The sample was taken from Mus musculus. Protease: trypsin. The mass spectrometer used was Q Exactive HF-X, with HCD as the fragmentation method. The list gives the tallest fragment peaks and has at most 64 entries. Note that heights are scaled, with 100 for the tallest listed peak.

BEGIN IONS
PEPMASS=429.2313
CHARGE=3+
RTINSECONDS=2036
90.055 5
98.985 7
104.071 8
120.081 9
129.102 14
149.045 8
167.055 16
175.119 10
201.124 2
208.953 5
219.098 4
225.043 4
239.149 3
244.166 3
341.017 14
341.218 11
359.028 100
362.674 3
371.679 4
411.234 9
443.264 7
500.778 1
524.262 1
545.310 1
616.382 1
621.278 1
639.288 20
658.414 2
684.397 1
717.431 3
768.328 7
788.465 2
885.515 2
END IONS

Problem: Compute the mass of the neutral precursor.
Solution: From (m/z − 1.00728) × 3 we get 1284.672 Da.

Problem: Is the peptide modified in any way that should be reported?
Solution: Nope.

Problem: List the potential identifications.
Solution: VGEDPATFKPPK
Posterior probability: 99%

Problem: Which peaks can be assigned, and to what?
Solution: 120.08 immonium F, 129.10 a2, 244.17 y2, 341.22 y3, 443.26 y8(2+), 500.78 y9(2+), 616.38 y5, 717.43 y6, 788.47 y7, 885.52 y8

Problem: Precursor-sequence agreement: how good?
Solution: Theory gives m/z 429.2311; the error is then +0.5 ppm.

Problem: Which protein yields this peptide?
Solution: Putative monooxygenase p33MONOX (P33monox, Q9DBN4), residues 261 to 272; the same sequence is also encoded elsewhere (other genes: 1).

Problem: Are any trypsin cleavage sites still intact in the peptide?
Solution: Zero.